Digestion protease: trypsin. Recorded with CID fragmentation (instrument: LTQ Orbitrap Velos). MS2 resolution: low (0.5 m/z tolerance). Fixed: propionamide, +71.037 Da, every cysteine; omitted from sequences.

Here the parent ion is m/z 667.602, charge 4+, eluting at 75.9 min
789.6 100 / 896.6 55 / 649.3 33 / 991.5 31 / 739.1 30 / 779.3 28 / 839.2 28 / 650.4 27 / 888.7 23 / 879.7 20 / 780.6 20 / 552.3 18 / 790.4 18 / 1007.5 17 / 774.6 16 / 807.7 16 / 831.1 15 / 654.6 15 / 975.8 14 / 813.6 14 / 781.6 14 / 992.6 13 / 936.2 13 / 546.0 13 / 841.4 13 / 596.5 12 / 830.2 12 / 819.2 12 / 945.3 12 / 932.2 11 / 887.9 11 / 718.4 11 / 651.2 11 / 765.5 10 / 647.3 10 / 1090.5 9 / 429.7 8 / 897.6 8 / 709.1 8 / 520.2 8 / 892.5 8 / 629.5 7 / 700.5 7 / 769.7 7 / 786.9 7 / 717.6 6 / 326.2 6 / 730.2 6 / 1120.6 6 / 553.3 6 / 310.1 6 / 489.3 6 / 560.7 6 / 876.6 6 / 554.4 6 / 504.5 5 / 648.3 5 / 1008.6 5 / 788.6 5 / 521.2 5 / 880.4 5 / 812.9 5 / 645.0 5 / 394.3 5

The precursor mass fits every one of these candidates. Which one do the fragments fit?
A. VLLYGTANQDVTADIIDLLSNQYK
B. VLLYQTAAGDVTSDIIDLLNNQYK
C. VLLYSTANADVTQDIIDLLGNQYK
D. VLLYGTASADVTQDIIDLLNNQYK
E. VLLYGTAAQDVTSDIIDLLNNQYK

Best fit: D

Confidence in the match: 0.99
Assigned peaks:
y2: 310.1
b3: 326.2
b4: 489.3
y4: 552.3
y4 13C: 553.3
b12++: 596.5
b6: 647.3
y5-NH3: 649.3
b7: 718.4
y12++: 739.1
b15-H2O++: 765.5
b15++: 774.6
y6: 779.3
y13-H2O++: 780.6
y13++: 789.6
b16++: 831.1
y14++: 839.2
b9: 876.6
b17-H2O++: 879.7
b17++: 888.7
y7: 892.5
y15++: 896.6
y16++: 932.2
b18-H2O++: 936.2
b18++: 945.3
y17++: 975.8
b10: 991.5
b10 13C: 992.6
y8: 1007.5
y8 13C: 1008.6
b11 or y20++: 1090.5
y9: 1120.6